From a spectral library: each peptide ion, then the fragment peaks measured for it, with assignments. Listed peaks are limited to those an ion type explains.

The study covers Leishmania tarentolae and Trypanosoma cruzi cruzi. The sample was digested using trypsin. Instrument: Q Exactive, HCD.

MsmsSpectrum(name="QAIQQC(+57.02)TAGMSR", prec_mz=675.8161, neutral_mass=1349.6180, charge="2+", msms={101.071: (227, "a1"), 158.092: (999, "y1-NH3"), 172.108: (533, "a2"), 175.119: (918, "y1"), 200.103: (622, "b2"), 313.187: (696, "b3"), 521.250: (241, "y5"), 622.289: (269, "y6"), 782.330: (455, "y7"), 910.380: (558, "y8"), 1038.447: (667, "y9")})
Est. probability: 99%